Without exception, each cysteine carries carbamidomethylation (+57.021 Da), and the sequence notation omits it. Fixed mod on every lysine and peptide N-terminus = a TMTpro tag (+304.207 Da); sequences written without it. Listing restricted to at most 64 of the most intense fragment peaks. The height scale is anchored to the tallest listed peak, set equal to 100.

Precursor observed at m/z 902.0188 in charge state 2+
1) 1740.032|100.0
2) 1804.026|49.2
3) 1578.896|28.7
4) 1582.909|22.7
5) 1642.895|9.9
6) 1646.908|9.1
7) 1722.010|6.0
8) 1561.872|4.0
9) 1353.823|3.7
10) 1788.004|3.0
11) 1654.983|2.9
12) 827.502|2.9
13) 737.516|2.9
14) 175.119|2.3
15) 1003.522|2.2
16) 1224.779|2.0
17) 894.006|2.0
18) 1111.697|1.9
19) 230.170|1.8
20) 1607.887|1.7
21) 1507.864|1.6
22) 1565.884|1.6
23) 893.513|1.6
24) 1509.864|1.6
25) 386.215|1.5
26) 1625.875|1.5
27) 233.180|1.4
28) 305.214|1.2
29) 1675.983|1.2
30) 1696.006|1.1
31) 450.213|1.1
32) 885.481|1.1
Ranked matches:
1. KSTSVLEM(+15.99)QR - 90%
Chemical formula: C64[13C]14H137N17[15N]4O24S | Calculated monoisotopic mass: 1802.0217 Da | Explained intensity: 7% | Backbone bonds with an ion: 5 of 9 | Order not fixed by the main ion series: S2-V5, M8-Q9
Labelled peaks: b7 (1353.823), b1 (737.516), y1 (175.119), b6 (1224.779), b5 (1111.697), p-NH3^2 (893.513), y3-CH4SO (386.215), whole tag (305.214), y3 (450.213)

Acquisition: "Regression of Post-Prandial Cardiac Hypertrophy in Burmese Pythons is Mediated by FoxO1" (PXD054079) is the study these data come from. Sample organism: Python bivittatus. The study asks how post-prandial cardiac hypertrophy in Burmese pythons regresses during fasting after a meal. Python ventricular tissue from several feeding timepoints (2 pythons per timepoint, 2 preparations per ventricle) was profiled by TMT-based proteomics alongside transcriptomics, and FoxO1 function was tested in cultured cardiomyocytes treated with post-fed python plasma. Ventricle lysed in SDS buffer, reduced/alkylated, SP3 digestion with Lys-C/trypsin, TMTpro 16-plex labelling, high-pH reversed-phase fractionation into 12 fractions, nano C18 LC on Q Exactive HF-X, HCD MS2 data-dependent top-15. The sample: material: heart ventricle tissue; mixed: pooled feeding timepoints (TMT multiplex). The protease used was trypsin. Analysis was carried out on Q Exactive HF-X. Note that fragments of known charge are reported as if singly charged.